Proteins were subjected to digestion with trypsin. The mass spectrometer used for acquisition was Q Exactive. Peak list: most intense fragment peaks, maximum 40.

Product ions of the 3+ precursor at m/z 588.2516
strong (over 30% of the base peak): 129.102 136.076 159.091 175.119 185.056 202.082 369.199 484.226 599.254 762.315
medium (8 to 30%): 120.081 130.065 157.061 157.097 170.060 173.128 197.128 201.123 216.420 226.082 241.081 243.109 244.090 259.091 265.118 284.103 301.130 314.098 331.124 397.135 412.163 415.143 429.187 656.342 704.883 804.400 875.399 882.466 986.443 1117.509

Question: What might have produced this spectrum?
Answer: SNEEWNQIYDDGHR, 0.99

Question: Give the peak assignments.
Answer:
ion	m/z
y1 +R	175.119
y3 +GH	369.199
y4 +D	484.226
y5 +D	599.254
y6 +Y	762.315
y7 +I	875.399
y9 +NQ	1117.509
b2 +SN	202.082
b3 +E	331.124
b2-NH3	185.056
b3-NH3	314.098
int NE-H2O	226.082
int EE-H2O	241.081
int NQ	243.109
int NE	244.090
int EE	259.091
int WN	301.130
int WNQ	429.187
imm Y	136.076
imm W	159.091

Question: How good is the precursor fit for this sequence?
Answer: The mass error is -0.7 ppm, as the calculated m/z is 588.2520.

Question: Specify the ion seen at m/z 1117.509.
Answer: For m/z 1117.509, the assignment is y9: the last 9 residues (NQIYDDGHR), charge 1+.

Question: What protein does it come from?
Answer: Uncharacterized protein (AA0117_g10769, A0A177DVY5, Alternaria alternata), residues 428 to 441.